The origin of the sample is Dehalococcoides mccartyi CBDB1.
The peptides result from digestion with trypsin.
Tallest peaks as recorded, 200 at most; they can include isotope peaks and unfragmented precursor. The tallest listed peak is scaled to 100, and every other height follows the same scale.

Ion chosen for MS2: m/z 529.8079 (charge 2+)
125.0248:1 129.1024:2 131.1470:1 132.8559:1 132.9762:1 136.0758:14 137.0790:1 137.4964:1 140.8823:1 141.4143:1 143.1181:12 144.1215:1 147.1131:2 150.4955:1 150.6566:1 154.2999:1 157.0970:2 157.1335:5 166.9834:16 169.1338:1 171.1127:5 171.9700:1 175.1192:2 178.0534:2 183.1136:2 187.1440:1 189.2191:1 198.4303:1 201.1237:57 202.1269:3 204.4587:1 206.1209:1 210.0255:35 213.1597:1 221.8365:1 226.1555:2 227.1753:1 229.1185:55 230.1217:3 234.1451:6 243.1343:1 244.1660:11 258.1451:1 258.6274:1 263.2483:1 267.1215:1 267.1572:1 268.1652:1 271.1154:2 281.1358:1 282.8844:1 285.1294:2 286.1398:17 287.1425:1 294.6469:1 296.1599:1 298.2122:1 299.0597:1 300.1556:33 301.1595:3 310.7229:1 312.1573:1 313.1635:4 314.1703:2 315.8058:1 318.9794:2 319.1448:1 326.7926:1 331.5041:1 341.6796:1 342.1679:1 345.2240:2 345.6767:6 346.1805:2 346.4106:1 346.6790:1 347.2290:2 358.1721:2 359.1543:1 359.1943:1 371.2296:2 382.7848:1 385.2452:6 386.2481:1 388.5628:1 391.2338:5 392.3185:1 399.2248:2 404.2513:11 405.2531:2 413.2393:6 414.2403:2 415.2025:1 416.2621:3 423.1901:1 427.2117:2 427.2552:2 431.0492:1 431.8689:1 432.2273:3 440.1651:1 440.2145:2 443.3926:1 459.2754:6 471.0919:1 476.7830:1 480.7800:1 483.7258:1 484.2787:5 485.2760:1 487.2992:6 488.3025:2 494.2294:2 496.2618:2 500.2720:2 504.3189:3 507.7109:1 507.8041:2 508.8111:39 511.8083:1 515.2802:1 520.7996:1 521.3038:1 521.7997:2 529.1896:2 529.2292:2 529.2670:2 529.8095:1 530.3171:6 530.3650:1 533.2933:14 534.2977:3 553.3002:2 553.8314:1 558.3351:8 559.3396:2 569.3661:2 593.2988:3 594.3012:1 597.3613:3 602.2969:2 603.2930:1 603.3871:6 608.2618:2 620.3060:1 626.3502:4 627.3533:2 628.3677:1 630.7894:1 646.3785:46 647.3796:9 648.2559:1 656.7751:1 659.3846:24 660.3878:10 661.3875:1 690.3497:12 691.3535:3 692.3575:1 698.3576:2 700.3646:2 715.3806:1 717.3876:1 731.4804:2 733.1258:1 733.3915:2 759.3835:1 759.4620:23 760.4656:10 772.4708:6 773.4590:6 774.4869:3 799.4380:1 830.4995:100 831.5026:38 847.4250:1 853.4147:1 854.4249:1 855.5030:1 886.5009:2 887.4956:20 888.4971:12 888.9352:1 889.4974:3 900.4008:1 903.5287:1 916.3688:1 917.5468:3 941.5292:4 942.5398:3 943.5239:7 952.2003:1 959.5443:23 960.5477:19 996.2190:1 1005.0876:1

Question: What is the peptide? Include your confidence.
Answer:
* VEAILEGISK [confident, 99%]

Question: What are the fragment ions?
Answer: y1 +K at 147.1131, y2 +S at 234.1451, y3 +I at 347.2290, y4 +G at 404.2513, y5 +E at 533.2933, y6 +L at 646.3785, y7 +I at 759.4620, y8 +A at 830.4995, y9 +E at 959.5443, b2 +VE at 229.1185, b3 +A at 300.1556, b4 +I at 413.2393, y1-H2O at 129.1024, y5-H2O at 515.2802, y5-H2O++ at 258.1451, y6-H2O at 628.3677, y7-H2O++ at 371.2296, y9-H2O at 941.5292, a2 at 201.1237, a4 at 385.2452, precursor-H2O++ at 520.7996, precursor++ at 529.8095, int. IL at 227.1753, int. LE at 243.1343, int. EAI-H2O at 296.1599, int. AIL at 298.2122, int. EAI at 314.1703, int. EAIL at 427.2552, a2 13C at 202.1269, b2 13C at 230.1217, b3 13C at 301.1595, a4 13C at 386.2481, y4 13C at 405.2531, b4 13C at 414.2403, precursor-H2O++ 13C at 521.3038, y5 13C at 534.2977, y6 13C at 647.3796, y7 13C at 760.4656, y8 13C at 831.5026, y9-H2O 13C at 942.5398, y9 13C at 960.5477
Likely interfering peptide: AVDITAAAGLR [z=2] - b2 at 171.1127, y1 at 175.1192, b3 at 286.1398, y3 at 345.2240, b4 at 399.2248, y4 at 416.2621, y5 at 487.2992, b5 at 500.2720, y6 at 558.3351, y7 at 659.3846, y8 at 772.4708, y9 at 887.4956